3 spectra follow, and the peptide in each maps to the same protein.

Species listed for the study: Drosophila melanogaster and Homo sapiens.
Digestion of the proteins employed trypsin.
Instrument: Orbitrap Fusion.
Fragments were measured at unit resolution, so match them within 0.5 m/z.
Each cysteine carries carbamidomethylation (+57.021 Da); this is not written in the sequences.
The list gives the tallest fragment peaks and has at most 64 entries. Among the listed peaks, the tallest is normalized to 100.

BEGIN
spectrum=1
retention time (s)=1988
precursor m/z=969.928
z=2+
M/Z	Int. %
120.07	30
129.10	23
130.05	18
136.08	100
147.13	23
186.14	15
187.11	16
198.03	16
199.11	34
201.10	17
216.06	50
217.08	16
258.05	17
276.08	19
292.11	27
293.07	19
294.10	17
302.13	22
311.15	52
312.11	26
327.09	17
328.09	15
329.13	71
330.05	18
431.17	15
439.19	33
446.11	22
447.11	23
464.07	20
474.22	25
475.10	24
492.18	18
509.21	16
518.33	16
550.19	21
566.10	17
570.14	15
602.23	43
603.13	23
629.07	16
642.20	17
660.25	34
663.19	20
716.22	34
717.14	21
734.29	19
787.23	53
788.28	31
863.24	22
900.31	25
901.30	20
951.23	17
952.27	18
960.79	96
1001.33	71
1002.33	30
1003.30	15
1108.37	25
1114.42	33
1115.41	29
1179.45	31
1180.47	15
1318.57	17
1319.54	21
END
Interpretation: DWESEIANMEALSGSSGR
Probability correct: 0.99
Ion assignments:
550.19  y6
663.19  y7
734.29  y8
863.24  y9
1108.37  y11
1179.45  y12
302.13  b2
431.17  b3
518.33  b4
446.11  y5-NH3
629.07  b5-H2O
960.79  parent-H2O(2+)
1180.47  y12 13C

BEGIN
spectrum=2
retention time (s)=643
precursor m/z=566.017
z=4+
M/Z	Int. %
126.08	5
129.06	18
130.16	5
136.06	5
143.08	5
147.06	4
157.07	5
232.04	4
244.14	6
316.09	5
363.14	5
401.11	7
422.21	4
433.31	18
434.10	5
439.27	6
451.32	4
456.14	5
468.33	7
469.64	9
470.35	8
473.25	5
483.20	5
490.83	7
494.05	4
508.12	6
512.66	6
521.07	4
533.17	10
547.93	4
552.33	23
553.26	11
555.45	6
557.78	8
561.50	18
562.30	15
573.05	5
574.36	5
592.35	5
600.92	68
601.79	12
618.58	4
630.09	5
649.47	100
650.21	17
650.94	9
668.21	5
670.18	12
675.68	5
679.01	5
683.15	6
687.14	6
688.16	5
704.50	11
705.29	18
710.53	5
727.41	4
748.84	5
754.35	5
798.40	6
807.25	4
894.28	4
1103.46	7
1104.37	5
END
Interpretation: GGNSSASSGMQPPPAHQHASLSR
Probability correct: 0.99
Ion assignments:
533.17  y5
670.18  y6
1103.46  y10
552.33  y10(2+)
600.92  y11(2+)
433.31  y12(3+)
807.25  y15(2+)
894.28  y17(2+)
316.09  b4
705.29  b9
244.14  y2-H2O
704.50  y13-H2O(2+)
456.14  b6-H2O
687.14  b9-H2O
649.47  y12(2+) or y19(3+)
561.50  parent-H2O(4+)
1104.37  y10 13C

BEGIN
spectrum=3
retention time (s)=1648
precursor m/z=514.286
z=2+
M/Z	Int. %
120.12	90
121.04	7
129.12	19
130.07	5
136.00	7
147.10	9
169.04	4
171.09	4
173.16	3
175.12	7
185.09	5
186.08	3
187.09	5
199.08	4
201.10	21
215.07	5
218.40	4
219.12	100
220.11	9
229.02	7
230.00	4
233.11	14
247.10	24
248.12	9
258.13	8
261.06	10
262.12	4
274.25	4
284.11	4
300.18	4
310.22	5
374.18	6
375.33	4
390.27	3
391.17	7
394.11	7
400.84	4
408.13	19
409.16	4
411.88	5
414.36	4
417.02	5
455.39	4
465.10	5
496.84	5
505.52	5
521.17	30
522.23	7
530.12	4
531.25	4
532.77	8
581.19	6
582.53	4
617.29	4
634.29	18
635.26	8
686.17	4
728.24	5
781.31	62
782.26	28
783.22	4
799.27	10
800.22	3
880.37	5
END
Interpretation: FVFLLCTK
Probability correct: 0.99
Ion assignments:
147.10  y1
248.12  y2
408.13  y3
521.17  y4
261.06  y4(2+)
634.29  y5
781.31  y6
880.37  y7
247.10  b2
394.11  b3
129.12  y1-H2O
617.29  y5-NH3
229.02  b2-H2O
219.12  a2
409.16  y3 13C
522.23  y4 13C
635.26  y5 13C
782.26  y6 13C

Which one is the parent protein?
Kismet, isoform C (kis, B7Z002, Drosophila melanogaster).